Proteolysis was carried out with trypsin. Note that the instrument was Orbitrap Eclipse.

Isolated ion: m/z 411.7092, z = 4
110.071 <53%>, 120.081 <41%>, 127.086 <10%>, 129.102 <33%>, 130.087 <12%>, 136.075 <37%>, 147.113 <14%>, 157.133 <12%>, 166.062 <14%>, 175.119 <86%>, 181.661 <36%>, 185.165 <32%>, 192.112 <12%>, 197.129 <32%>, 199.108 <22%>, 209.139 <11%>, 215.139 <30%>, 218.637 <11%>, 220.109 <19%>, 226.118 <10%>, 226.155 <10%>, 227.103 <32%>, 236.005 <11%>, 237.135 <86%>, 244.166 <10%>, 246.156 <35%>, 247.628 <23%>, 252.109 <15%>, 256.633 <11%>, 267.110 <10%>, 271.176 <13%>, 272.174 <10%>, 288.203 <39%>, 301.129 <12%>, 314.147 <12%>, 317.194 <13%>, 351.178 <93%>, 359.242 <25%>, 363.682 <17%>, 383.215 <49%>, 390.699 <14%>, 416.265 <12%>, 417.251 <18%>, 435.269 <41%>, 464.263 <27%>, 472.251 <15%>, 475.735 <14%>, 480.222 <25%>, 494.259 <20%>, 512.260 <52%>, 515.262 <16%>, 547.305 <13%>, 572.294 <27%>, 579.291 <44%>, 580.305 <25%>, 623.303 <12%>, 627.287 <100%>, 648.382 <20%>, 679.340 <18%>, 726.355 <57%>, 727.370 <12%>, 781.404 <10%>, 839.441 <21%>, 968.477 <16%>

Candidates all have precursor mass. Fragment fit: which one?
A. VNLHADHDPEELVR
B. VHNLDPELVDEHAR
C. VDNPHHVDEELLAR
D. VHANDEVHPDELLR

VHNLDPELVDEHAR, listed as B. Count the b and y ions that match: 2 for A, 16 for B, 3 for C and 3 for D.

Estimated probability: 0.99
Explained peaks:
y1 175.12
y2 246.16
y3 383.22
y3 2+ 192.11
y4 512.26
y4 2+ 256.63
y5 627.29
y5 2+ 314.15
y6 726.36
y6 2+ 363.68
y7 839.44
y8 968.48
b2 237.14
b3 351.18
b4 464.26
b5 579.29
y4-H2O 2+ 247.63
y8-H2O 2+ 475.74
a2 209.14
internal PE-CO 199.11
internal PE 227.10
internal HN 252.11
internal EH 267.11
internal HNLD 480.22
imm(H) 110.07